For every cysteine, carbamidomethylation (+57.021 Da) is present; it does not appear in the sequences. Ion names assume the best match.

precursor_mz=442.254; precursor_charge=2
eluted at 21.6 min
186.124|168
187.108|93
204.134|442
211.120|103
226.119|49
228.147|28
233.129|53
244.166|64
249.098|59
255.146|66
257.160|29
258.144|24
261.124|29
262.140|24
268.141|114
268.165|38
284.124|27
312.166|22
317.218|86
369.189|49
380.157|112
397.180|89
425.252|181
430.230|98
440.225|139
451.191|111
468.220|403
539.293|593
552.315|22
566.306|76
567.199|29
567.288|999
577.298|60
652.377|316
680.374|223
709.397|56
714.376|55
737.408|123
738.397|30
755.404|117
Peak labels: 204.134 -> y2, 317.218 -> y3, 244.166 -> y5^2, 268.141 -> b2, 397.180 -> b3, 468.220 -> b4, 567.288 -> b5, 680.374 -> b6, 186.124 -> y2-18, 187.108 -> y2-17, 380.157 -> b3-17, 451.191 -> b4-17, 369.189 -> a3, 440.225 -> a4, 539.293 -> a5, 652.377 -> a6
Peptide: (-17.03)-QREAVIGK
Estimated confidence: 0.99
Molecular formula: C38H66N12O12; Intensity explained: 74%; Bond coverage: 5 of 7; Protein: Enkurin domain-containing protein (LMXM_20_0270, E9AUG8); Protein positions: 77-84; Protein's organism: Leishmania mexicana; Measured neutral mass: 882.493 Da; Residues whose order the peaks leave open: Q1-R2, G7-K8

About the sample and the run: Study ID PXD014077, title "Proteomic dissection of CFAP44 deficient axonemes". Origin (species): Leishmania mexicana MHOM/GT/2001/U1103. The study asks how loss of the axonemal protein CFAP44 changes the protein composition of the Leishmania mexicana flagellar axoneme. Flagellar skeletons were purified from CFAP44 knockout promastigotes and the parental Cas9 T7 line and compared by label-free quantitative proteomics. Sample conditions: strain: MHOM/GT/2001/U1103 Cas9 T7; material: flagellar skeletons (axonemes) of promastigotes; genotype: parental (Cas9 T7); extract: detergent- and salt-insoluble flagellar skeleton fraction. Peptides were generated by digestion with trypsin. Run on Q Exactive, fragmented with HCD.